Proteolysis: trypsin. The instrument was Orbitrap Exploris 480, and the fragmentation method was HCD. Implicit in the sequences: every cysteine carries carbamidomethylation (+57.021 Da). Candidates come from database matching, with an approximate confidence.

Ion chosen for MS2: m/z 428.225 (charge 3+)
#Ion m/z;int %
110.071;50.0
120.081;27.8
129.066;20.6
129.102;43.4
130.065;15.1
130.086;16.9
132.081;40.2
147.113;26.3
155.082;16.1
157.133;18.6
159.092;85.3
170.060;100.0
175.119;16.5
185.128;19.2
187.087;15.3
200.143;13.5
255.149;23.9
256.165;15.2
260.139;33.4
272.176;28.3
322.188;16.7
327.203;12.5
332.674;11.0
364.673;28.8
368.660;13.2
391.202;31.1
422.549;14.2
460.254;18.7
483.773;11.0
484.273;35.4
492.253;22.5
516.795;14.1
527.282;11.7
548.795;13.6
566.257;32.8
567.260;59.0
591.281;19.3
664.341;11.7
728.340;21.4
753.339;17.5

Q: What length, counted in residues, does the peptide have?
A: Residues: 11.

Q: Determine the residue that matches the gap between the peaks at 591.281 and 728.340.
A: The spacing comes out at 137.059. That corresponds to histidine (H), residue mass 137.059.

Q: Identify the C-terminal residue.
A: K, lysine.

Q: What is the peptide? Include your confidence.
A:
  WLAAIHAEPM(ox)K (confidence 0.99)

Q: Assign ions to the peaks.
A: 110.071 imm(H) | 129.102 y1-H2O | 130.086 y1-NH3 | 147.113 y1 | 159.092 imm(W) | 256.165 int(LAA) | 272.176 a2 | 322.188 int(AIH) | 327.203 y3-CH4SO | 332.674 y6-CH4SO²⁺ | 364.673 y6²⁺ | 391.202 y3 | 422.549 precursor-NH3³⁺ | 460.254 y9-CH4SO²⁺ | 492.253 y9²⁺ | 516.795 y10-CH4SO²⁺ | 527.282 y5-CH4SO | 548.795 y10²⁺ | 591.281 y5 | 664.341 y6-CH4SO | 728.340 y6